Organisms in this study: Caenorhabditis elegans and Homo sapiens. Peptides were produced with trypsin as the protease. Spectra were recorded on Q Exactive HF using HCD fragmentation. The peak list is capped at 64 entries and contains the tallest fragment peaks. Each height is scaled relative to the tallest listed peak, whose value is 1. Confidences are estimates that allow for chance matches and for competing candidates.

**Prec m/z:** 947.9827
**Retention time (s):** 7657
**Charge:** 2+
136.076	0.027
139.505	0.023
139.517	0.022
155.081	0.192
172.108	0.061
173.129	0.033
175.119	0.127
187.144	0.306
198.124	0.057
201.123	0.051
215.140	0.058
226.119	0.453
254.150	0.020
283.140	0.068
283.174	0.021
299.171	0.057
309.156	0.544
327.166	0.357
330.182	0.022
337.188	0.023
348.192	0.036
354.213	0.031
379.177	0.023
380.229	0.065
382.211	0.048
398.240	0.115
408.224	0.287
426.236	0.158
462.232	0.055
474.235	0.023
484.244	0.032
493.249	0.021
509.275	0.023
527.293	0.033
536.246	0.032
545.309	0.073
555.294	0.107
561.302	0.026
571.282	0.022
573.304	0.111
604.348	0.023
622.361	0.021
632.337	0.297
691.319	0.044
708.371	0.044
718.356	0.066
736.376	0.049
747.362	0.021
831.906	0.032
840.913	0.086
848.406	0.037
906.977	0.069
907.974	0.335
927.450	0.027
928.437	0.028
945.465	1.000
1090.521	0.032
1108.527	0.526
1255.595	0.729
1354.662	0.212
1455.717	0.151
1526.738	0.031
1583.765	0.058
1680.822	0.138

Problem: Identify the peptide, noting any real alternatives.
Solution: TIPGATVFYPTDAVSAER, 99%

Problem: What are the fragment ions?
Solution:
| m/z | ion |
|---|---|
| 945.465 | y9 |
| 1255.595 | y11 |
| 1108.527 | y10 |
| 226.119 | internal PGA |
| 327.166 | internal PGAT |
| 187.144 | a2 |
| 632.337 | y6 |
| 1354.662 | y12 |
| 155.081 | internal PG |
| 426.236 | internal PGATV |
| 1455.717 | y13 |
| 1680.822 | y16 |
| 175.119 | y1 |
| 573.304 | internal PGATVF |
| 840.913 | y16++ |
| 215.140 | b2 |
| 1583.765 | y15 |
| 462.232 | y4 |
| 201.123 | internal TV |
| 848.406 | y8 |
| 348.192 | internal TVF |
| 173.129 | internal TV-CO |
| 831.906 | y16-H2O++ |
| 1090.521 | y10-H2O |
| 484.244 | internal PTDAV |
| 1526.738 | y14 |
| 928.437 | y9-NH3 |
| 927.450 | y9-H2O |
| 136.076 | imm(Y) |
| 561.302 | y5 |
| 330.182 | internal TVF-H2O |
| 622.361 | b7-H2O |
| 747.362 | y7 |

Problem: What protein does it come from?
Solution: transketolase (tkt-1, O17759, Caenorhabditis elegans), residues 437 to 454.